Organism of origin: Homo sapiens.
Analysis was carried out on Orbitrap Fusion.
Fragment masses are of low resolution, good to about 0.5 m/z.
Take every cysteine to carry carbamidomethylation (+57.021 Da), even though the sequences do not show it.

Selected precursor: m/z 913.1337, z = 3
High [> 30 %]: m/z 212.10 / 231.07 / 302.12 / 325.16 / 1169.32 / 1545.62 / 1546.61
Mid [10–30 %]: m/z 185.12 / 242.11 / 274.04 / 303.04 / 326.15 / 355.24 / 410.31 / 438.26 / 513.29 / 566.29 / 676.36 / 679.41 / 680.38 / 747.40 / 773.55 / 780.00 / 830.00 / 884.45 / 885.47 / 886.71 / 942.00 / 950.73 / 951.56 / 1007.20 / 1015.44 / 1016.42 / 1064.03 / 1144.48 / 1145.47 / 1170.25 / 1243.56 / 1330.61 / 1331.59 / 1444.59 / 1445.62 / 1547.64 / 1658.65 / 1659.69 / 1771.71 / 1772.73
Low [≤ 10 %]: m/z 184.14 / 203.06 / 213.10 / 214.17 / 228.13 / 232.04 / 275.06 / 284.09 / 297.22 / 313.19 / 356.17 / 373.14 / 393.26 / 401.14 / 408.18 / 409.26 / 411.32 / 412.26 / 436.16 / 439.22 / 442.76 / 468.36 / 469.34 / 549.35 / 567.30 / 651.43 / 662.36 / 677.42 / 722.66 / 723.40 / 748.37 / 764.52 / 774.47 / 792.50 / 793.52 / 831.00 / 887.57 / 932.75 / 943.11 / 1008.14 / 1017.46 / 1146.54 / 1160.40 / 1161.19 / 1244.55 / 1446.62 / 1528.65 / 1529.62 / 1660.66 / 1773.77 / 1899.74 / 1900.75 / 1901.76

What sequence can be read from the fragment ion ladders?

The precursor appears at m/z 913.1337 with charge 3+; its neutral mass is 2736.379 Da.

With water plus a proton (19.018) as the starting point, the y ladder from the C-terminus reads:
y(n) 185.12: +166.10 = a gap of unknown composition
y(n) 313.19: +128.07 = K/Q
y(n) 412.26: +99.07 = V
y(n) 513.29: +101.03 = T
y(n) 676.36: +163.07 = Y
y(n) 747.40: +71.04 = A
y(n) 884.45: +137.05 = H
y(n) 1015.44: +130.99 = M
y(n) 1144.48: +129.04 = E
y(n) 1243.56: +99.08 = V
y(n) 1330.61: +87.05 = S
y(n) 1444.59: +113.98 = N
y(n) 1545.62: +101.03 = T
y(n) 1658.65: +113.03 = L/I
y(n) 1771.71: +113.06 = L/I
Last y -> MH+ (whole peptide): 965.68 = a gap of unknown composition

Take a proton (1.007) as the start and read the b series from the N-terminus:
b2 231.07: +230.06 = maybe D + D, or E + T, or M + V; order not shown
b3 302.12: +71.05 = A
b4 401.14: +99.02 = V

b 401.14 plus y 1771.71 differs from the neutral mass plus two protons by 565.54 = a gap of unknown composition

What the steps support is {230.06}AV{565.54}LLTNSVEMHAYTV(K/Q){166.10}; they leave the rest open. Each L may be isoleucine.

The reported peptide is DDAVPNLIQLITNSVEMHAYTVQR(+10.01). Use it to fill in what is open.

230.06 = DD (calculated 230.054)
565.54 = PNLIQ (calculated 565.322)
166.10 = R(+10.01) (calculated 166.109)
Its calculated mass is 2736.378 Da, and the precursor gives 2736.379.

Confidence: 99%
Matched peaks:
185.12 → y1
203.06 → a2
231.07 → b2
274.04 → a3
284.09 → b3-18
302.12 → b3
313.19 → y2
373.14 → a4
401.14 → b4
412.26 → y3
442.76 → y7^2+
513.29 → y4
676.36 → y5
677.42 → y5 isotope
722.66 → y12^2+
747.40 → y6
748.37 → y6 isotope
773.55 → y13^2+
780.00 → y20^3+
830.00 → y14^2+
884.45 → y7
885.47 → y7 isotope
886.71 → y15^2+
950.73 → y16^2+
1007.20 → y17^2+
1015.44 → y8
1016.42 → y8 isotope
1064.03 → y18^2+
1144.48 → y9
1145.47 → y9 isotope
1169.32 → y20^2+
1243.56 → y10
1244.55 → y10 isotope
1330.61 → y11
1331.59 → y11 isotope
1444.59 → y12
1445.62 → y12 isotope
1528.65 → y13-17
1529.62 → y13-17 isotope
1545.62 → y13
1546.61 → y13 isotope
1658.65 → y14
1659.69 → y14 isotope
1771.71 → y15
1772.73 → y15 isotope